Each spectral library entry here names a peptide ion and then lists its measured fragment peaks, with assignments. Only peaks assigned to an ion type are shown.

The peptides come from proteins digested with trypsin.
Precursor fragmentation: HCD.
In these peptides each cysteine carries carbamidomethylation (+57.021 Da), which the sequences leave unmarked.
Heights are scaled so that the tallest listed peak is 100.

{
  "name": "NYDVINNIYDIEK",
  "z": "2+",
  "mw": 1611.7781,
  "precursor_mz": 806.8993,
  "ms2": [[200.141, 10, "internal-IN-28"], [228.134, 17, "internal-IN"], [229.094, 9, "internal-NN"], [250.119, 100, "a2"], [258.145, 9, "y2-18"], [261.087, 20, "b2-17"], [276.156, 12, "y2"], [278.114, 84, "b2"], [279.099, 10, "internal-YD"], [342.177, 16, "internal-INN"], [376.112, 14, "b3-17"], [389.239, 16, "y3"], [392.182, 7, "internal-IYD"], [393.141, 68, "b3"], [455.261, 6, "internal-INNI"], [492.208, 15, "b4"], [504.270, 20, "y4"], [667.335, 21, "y5"], [780.410, 14, "y6"], [894.451, 16, "y7"], [991.476, 7, "y8-17"], [1008.505, 46, "y8"], [1121.581, 44, "y9"], [1220.654, 16, "y10"], [1335.676, 32, "y11"]]
}
Est. probability: 0.99